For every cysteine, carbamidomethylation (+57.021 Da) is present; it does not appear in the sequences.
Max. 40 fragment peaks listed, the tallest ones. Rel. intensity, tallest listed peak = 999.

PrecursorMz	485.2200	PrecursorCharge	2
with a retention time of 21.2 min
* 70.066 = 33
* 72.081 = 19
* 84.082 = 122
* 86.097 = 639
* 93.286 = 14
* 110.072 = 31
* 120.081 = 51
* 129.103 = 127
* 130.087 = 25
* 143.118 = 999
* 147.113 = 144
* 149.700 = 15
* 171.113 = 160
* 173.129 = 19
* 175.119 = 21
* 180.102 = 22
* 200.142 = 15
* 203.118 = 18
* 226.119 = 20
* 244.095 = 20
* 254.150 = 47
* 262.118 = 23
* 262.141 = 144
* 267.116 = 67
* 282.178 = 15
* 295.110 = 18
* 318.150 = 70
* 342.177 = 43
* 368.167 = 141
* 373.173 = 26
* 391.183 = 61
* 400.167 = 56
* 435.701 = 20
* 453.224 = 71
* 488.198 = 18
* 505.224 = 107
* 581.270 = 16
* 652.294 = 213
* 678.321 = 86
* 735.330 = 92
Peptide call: GLM[Oxidation]FNEDK
Probability: 99%
Mods: oxidation on M3
Chemical formula: C41H64N10O15S
Calculated mass: 968.4273 Da
Matched intensity: 89%
Cleavages seen: 6 of 7
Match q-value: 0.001
From protein: Chaperone protein DnaK (dnaK, P55994)
Species: Helicobacter pylori
Cleavage: one end was not made by the enzyme
Order not shown by the fragments: G1-L2
Peaks accounted for: y1 147.113, y2 262.141, y3 391.183, y4 505.224, y5 652.294, y6^2 400.167, b2 171.113, b3 318.150, y1-H2O 129.103, y1-NH3 130.087, y3-H2O 373.173, y4-NH3 488.198, y6-CH4SO 735.330, y6-CH4SO^2 368.167, b3-CH4SO 254.150, a2 143.118, p-CH4SO^2 453.224, int(NE) 244.095, int(FN) 262.118, int(M[Oxidation]F-CO) 267.116, int(M[Oxidation]F) 295.110, K-NH3 immonium 84.082, L/I immonium 86.097, F immonium 120.081

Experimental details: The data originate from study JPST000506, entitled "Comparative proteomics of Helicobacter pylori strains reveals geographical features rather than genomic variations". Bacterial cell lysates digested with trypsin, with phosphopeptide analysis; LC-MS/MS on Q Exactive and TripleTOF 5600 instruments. Protease for the digest: trypsin.